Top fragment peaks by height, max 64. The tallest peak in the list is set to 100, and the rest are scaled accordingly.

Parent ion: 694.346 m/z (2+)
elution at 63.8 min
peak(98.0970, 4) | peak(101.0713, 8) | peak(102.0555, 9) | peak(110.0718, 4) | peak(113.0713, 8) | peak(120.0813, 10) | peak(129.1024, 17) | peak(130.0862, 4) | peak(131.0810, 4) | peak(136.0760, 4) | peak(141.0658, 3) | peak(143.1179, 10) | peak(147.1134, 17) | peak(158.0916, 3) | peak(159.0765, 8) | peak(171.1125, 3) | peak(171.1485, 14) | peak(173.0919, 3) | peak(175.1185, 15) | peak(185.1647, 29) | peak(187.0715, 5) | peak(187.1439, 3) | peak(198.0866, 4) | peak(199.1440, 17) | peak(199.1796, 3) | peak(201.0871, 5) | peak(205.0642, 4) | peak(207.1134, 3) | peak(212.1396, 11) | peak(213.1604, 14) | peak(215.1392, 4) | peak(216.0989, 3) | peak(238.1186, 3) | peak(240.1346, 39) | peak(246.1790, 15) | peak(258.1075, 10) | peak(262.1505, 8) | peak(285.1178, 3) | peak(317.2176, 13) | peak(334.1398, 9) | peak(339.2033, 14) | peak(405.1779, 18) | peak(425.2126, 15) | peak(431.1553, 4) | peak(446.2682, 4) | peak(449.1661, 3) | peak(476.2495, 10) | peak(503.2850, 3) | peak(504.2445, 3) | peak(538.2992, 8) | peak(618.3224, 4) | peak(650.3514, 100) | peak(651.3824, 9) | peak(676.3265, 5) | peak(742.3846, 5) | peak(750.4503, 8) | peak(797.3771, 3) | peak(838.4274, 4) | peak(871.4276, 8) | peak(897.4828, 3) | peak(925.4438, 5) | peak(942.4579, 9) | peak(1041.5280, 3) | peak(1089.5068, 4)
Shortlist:
- GTGSSTM(+15.99)VLLYSR	almost certain
Modified residues: oxidation on M7
Theoretical neutral mass: 1386.6813 Da
Bonds covered: 9 of 12
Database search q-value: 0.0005
Protein: Prostaglandin-H2 D-isomerase (C8G, A0A674H4W7)
Residues: 155-167
Residues the ladder does not order: G1-T2, S4-T6
Annotated peaks: 175.1185 = y1 +R; 262.1505 = y2 +S; 425.2126 = y3 +Y; 538.2992 = y4 +L; 651.3824 = y5 +L; 750.4503 = y6 +V; 897.4828 = y7 +M(+15.99); 159.0765 = b2 +GT; 216.0989 = b3 +G; 158.0916 = y1-NH3; 141.0658 = b2-H2O; 198.0866 = b3-H2O; 285.1178 = b4-H2O; 131.0810 = a2; 136.0760 = imm(Y)

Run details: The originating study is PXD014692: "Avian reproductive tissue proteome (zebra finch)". Organism: Taeniopygia guttata. Sample details: run type: fraction series; extract: RIPA buffer protein extract, SDS-PAGE in-gel tryptic digest. The protease here was trypsin. The instrument was Q Exactive, and the fragmentation method was HCD.